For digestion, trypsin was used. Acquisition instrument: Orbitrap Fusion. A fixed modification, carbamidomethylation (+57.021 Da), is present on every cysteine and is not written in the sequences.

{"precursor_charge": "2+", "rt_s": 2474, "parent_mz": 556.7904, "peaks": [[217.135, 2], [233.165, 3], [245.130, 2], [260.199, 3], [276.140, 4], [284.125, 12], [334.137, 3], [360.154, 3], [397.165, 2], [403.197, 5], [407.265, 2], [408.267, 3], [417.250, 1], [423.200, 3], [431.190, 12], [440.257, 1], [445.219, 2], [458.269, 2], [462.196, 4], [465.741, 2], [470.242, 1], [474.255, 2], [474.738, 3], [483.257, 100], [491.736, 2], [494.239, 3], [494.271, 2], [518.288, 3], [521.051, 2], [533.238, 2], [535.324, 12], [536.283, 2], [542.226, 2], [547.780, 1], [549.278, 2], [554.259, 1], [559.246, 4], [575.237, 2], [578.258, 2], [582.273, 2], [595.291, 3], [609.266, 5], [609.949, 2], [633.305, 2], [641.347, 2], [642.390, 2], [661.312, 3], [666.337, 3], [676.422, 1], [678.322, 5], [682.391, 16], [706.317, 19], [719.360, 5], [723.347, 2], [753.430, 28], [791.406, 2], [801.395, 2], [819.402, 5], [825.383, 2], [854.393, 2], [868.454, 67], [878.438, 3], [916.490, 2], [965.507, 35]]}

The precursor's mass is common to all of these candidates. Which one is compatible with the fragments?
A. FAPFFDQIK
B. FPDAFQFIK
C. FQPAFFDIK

It is B, FPDAFQFIK.

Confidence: 0.99
Annotated peaks:
217.135  a2
245.130  b2
260.199  y2
284.125  internal-PDA
334.137  internal-DAF
360.154  b3
403.197  a4
407.265  y3
423.200  internal-FQF
431.190  b4
462.196  internal-DAFQ
474.255  y8-H2O++
483.257  y8++
494.239  internal-AFQF
535.324  y4
536.283  internal-FQFI
547.780  prec-H2O++
559.246  internal-PDAFQ
578.258  b5
678.322  a6
682.391  y5
706.317  b6
753.430  y6
868.454  y7
965.507  y8